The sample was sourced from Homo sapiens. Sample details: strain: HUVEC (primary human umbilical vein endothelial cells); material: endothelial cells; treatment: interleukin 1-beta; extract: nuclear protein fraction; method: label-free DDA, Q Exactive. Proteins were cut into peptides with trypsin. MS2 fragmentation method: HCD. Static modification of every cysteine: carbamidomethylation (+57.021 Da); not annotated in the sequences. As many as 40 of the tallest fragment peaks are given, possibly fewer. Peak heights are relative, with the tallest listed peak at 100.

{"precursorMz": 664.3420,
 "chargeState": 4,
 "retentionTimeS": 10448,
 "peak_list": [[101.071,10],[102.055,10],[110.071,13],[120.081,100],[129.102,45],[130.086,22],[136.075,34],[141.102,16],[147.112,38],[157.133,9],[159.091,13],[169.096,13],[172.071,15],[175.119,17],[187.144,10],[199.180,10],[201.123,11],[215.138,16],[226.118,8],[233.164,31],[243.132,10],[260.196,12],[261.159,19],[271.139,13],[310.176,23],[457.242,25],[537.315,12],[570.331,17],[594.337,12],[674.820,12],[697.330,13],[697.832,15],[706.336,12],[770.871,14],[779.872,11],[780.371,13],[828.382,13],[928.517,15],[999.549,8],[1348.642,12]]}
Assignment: NGQN(deam)AAVVHRFESFPAGSTLIFYK
Confidence: 45%
Other contenders: NGQ(deam)NAAVVHRFESFPAGSTLIFYK (confidence 20%); N(deam)GQNAAVVHRFESFPAGSTLIFYK (confidence 20%)
Source protein: Torsin-1A-interacting protein 1 (TOR1AIP1, Q5JTV8) | Observed mass: 2653.339 Da
Labelled peaks for the first candidate:
* 147.11 = y1
* 310.18 = y2
* 457.24 = y3
* 570.33 = y4
* 928.52 = y8
* 999.55 = y9
* 172.07 = b2
* 706.34 = b13(2+)
* 779.87 = b14(2+)
* 129.10 = y1-18
* 130.09 = y1-17
* 697.33 = b13-18(2+)
* 697.83 = b13-17(2+)
* 770.87 = b14-18(2+)
* 141.10 = PA-28 internal
* 169.10 = PA internal
* 187.14 = TL-28 internal
* 215.14 = TL internal
* 226.12 = PAG internal
* 233.16 = IF-28 internal
* 261.16 = IF internal
* 101.07 = imm Q
* 102.06 = imm E
* 110.07 = imm H
* 120.08 = imm F
* 136.08 = imm Y
* 780.37 = b14(2+) isotope